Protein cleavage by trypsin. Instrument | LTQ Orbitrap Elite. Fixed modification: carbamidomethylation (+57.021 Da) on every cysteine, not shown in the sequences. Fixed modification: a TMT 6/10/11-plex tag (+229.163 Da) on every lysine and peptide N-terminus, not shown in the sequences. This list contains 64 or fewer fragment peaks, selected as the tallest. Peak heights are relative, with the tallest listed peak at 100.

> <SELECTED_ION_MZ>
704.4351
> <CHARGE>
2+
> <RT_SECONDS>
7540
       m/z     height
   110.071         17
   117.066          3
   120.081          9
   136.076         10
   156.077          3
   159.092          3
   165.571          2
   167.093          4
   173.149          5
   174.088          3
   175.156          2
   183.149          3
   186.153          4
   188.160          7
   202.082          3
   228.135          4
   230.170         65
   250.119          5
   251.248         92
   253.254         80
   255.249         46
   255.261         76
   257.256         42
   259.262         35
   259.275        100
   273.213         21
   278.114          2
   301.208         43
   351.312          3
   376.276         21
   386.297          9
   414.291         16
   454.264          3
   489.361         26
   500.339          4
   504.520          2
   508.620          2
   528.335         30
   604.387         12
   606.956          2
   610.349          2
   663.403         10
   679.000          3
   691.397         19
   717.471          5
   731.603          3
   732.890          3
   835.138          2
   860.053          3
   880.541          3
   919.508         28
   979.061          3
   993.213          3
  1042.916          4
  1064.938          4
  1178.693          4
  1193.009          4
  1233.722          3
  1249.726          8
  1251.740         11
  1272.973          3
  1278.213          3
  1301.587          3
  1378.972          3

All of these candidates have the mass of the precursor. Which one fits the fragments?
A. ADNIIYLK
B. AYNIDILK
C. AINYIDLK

Which one? C, AINYIDLK. Ion matches (b and y): 4 for A, 6 for B and 10 for C.

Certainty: confident, 99%
What each peak is: 376.276 -> y1, 489.361 -> y2, 604.387 -> y3, 717.471 -> y4, 880.541 -> y5, 301.208 -> b1, 414.291 -> b2, 528.335 -> b3, 691.397 -> b4, 919.508 -> b6, 273.213 -> a1, 386.297 -> a2, 500.339 -> a3, 663.403 -> a4, 136.076 -> immonium Y, 230.170 -> cleaved tag